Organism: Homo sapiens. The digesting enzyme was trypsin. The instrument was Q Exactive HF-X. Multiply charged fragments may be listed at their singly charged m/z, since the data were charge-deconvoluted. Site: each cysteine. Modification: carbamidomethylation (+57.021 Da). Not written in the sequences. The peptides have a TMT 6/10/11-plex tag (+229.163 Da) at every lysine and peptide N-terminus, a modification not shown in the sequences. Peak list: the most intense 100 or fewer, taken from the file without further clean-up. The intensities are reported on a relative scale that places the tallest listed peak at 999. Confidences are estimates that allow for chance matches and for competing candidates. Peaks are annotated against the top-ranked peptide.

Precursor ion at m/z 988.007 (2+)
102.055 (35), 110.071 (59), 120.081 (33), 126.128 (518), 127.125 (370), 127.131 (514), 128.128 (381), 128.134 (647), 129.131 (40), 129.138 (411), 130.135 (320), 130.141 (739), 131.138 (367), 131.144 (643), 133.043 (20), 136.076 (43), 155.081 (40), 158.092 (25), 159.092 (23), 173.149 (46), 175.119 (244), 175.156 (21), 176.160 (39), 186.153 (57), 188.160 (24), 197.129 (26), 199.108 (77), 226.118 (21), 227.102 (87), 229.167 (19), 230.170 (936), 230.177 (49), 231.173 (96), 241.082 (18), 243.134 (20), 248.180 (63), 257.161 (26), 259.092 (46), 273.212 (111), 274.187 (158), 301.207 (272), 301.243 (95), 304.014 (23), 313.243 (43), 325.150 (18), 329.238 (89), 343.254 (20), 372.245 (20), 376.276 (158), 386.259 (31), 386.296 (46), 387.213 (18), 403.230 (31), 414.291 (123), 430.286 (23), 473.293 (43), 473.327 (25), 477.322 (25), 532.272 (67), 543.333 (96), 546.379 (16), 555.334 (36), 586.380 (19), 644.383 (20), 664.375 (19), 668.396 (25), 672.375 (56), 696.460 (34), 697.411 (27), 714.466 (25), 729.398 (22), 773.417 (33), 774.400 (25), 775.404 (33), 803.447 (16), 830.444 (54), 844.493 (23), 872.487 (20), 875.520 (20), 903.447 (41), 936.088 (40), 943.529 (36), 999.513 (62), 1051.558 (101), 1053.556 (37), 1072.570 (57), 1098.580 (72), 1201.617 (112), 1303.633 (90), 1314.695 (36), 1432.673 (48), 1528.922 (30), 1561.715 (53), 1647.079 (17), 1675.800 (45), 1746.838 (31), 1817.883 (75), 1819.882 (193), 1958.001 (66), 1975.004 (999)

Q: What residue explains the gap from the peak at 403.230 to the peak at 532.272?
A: Difference 129.042, in line with glutamate (E) (residue mass 129.043).

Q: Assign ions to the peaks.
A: 102.055 (imm E) | 126.128 (reporter) | 127.125 (reporter) | 127.131 (reporter) | 128.128 (reporter) | 128.134 (reporter) | 129.131 (reporter) | 129.138 (reporter) | 130.135 (reporter) | 130.141 (reporter) | 131.138 (reporter) | 131.144 (reporter) | 158.092 (y1-NH3) | 175.119 (y1) | 230.170 (whole tag) | 231.173 (whole tag M+1) | 257.161 (y2-NH3) | 273.212 (a1) | 274.187 (y2) | 301.207 (b1) | 386.296 (a2) | 403.230 (y3) | 414.291 (b2) | 532.272 (y4) | 543.333 (b3) | 644.383 (a4) | 672.375 (b4) | 729.398 (b5) | 774.400 (y6) | 830.444 (b6) | 903.447 (y7) | 943.529 (b7) | 1072.570 (b8) | 1201.617 (b9) | 1303.633 (y11) | 1314.695 (b10) | 1432.673 (y12) | 1561.715 (y13) | 1975.004 (prec)

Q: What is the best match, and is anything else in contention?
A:
- AIEEGTLEEIEEEVR - 99%

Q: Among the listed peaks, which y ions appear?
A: y1, y2, y3, y4, y6, y7, y11, y12 and y13.